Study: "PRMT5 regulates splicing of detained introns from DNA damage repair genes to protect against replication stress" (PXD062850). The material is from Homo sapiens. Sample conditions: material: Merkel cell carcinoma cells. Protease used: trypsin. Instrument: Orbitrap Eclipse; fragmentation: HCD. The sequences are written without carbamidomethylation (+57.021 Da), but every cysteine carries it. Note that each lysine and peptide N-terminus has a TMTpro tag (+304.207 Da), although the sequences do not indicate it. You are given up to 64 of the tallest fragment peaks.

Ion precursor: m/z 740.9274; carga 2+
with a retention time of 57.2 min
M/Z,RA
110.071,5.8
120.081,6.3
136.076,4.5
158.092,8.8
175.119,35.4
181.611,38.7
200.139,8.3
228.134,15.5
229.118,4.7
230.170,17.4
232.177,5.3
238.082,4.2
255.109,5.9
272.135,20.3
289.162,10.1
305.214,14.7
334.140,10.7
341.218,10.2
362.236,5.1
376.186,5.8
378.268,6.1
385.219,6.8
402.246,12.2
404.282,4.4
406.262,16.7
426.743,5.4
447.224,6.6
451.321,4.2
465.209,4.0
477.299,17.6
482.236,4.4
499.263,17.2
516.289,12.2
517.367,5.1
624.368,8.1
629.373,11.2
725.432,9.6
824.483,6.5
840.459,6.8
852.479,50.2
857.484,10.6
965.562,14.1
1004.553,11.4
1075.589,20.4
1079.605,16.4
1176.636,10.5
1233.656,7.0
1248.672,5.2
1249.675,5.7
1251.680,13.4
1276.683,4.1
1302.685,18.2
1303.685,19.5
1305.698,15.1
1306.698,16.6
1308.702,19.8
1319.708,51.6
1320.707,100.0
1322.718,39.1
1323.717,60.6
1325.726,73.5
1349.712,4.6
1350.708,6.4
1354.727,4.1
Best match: TAFDLLNLNR (prob. 99%)
PTMs: only the fixed ones; Molecular formula: C60[13C]7H110N16[15N]2O19; Error: +2.2 ppm; Intensity explained: 38%; Source protein: Integrator complex subunit 6 (INTS6, Q9UL03); Location: 94-103; Order not shown by the fragments: D4-L5
Peak labels: 120.08 immonium F | 158.09 y1-NH3 | 175.12 y1 | 272.14 y2-NH3 | 289.16 y2 | 305.21 tag ion | 334.14 internal AFD | 341.22 internal LLN | 376.19 internal FDL | 378.27 a1 | 385.22 y3-NH3 | 402.25 y3 | 406.26 b1 | 447.22 internal AFDL | 477.30 b2 | 499.26 y4-NH3 | 516.29 y4 | 624.37 b3 | 629.37 y5 | 725.43 y6-NH3 | 824.48 a5 | 840.46 y7-NH3 | 852.48 b5 | 857.48 y7 | 965.56 b6 | 1004.55 y8 | 1075.59 y9 | 1079.61 b7